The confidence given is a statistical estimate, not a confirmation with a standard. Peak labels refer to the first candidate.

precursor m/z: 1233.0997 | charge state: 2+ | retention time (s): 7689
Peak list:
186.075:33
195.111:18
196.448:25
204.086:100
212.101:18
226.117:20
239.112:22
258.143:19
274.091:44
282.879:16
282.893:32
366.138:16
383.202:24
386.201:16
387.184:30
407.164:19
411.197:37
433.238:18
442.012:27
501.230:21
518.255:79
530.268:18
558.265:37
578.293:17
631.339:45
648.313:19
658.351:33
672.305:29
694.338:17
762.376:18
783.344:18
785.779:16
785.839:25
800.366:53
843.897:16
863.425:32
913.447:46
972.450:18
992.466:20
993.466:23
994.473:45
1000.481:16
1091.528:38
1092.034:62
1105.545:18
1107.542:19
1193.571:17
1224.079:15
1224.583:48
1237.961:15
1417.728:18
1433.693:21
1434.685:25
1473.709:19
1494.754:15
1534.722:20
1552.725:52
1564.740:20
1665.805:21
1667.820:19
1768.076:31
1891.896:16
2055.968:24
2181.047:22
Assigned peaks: 518.255 y4, 631.339 y5, 762.376 y6, 863.425 y7, 992.466 y8, 1105.545 y9, 1552.725 y13, 1665.805 y14, 411.197 b4, 558.265 b5, 672.305 b6, 800.366 b7, 913.447 b8, 1000.481 b9, 1473.709 b13, 258.143 y2-H2O, 386.201 y3-H2O, 387.184 y3-NH3, 501.230 y4-NH3, 1534.722 y13-H2O, 783.344 b7-NH3, 843.897 b15-NH3^2, 383.202 a4, 530.268 a5, 1224.079 prec-H2O^2, 1224.583 prec-NH3^2, 239.112 internal-TH, 993.466 y8 isotope
Leading candidate: ATTHFNQLSMTQLETMINQEK (prob. 99%)
Molecular formula: C104H169N29O36S2; Theoretical neutral mass: 2464.1726 Da; Intensity explained: 46%; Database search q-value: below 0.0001; Protein: Neoverrucotoxin subunit beta-like (LOC115571480, A0A671Y352); Protein positions: 106-126; Taxon: Sparus aurata; Order taken from the database: A1-H4, M10-Q12, N18-K21

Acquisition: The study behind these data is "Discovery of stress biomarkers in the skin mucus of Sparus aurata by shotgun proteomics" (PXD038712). In terms of species, the sample is from Sparus aurata. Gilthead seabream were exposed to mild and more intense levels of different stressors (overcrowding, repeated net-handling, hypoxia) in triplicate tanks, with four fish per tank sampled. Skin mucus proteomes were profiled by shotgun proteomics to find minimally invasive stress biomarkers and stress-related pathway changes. Conditions of this sample: material: skin mucus; treatment: hypoxia. Proteins were digested with trypsin. These spectra were measured on Q Exactive.